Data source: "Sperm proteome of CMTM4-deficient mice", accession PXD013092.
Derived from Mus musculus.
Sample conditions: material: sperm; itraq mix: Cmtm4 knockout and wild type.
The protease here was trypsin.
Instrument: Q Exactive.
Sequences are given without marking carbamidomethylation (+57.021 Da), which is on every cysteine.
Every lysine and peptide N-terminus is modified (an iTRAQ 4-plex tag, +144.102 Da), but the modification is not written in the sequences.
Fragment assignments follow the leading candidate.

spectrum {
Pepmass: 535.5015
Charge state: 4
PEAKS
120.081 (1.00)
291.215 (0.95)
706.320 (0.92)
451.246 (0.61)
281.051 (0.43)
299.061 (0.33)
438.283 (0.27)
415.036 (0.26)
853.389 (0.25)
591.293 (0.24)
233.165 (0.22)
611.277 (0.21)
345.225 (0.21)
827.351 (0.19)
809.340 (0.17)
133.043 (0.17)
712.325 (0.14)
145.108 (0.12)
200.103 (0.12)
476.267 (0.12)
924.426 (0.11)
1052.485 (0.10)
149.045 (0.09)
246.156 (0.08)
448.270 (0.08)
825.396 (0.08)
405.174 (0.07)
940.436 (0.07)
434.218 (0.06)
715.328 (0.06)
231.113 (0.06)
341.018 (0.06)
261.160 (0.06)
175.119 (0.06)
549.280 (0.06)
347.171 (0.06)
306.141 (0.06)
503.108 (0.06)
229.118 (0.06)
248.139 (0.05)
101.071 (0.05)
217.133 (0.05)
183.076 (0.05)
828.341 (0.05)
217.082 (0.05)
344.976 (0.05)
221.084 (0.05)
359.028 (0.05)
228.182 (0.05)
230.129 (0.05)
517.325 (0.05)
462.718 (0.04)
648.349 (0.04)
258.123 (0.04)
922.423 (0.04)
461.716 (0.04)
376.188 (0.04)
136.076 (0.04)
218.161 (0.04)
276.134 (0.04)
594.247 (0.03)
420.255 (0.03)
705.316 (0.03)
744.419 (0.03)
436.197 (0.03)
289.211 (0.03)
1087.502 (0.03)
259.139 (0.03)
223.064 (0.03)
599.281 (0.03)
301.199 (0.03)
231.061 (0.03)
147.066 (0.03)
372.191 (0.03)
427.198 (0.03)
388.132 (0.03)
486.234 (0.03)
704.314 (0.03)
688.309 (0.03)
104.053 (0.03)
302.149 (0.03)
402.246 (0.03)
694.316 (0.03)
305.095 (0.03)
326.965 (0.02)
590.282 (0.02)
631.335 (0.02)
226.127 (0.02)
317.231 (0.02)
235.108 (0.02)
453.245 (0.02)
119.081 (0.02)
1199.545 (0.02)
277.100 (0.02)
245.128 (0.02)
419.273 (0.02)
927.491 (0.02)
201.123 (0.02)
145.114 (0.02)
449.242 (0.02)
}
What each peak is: 291.215 = y1+; 451.246 = y2+; 226.127 = y2++; 611.277 = y3+; 306.141 = y3++; 712.325 = y4+; 827.351 = y5+; 940.436 = y6+; 1087.502 = y7+; 246.156 = b1+; 345.225 = b2+; 476.267 = b3+; 591.293 = b4+; 706.320 = b5+; 853.389 = b6+; 924.426 = b7+; 1052.485 = b8+; 1199.545 = b9+; 434.218 = y2-NH3+; 594.247 = y3-NH3+; 694.316 = y4-H2O+; 809.340 = y5-H2O+; 405.174 = y5-H2O++; 922.423 = y6-H2O+; 461.716 = y6-H2O++; 599.281 = y8-H2O++; 688.309 = b5-H2O+; 218.161 = a1+; 317.231 = a2+; 448.270 = a3+; 825.396 = a6+; 200.103 = internal AQ; 201.123 = internal LD-CO; 217.082 = internal DT; 229.118 = internal LD; 231.061 = internal DD; 233.165 = internal FL-CO; 248.139 = internal QF-CO; 261.160 = internal FL; 276.134 = internal QF; 347.171 = internal FAQ; 376.188 = internal FLD; 101.071 = Q immonium; 104.053 = M immonium; 120.081 = F immonium; 133.043 = C(cam) immonium; 145.108 = whole tag
Candidate: TVMDDFAQFLDTCCK, firm
Chemical formula: C86[13C]6H143N21[15N]2O29S3
Matched intensity: 70%
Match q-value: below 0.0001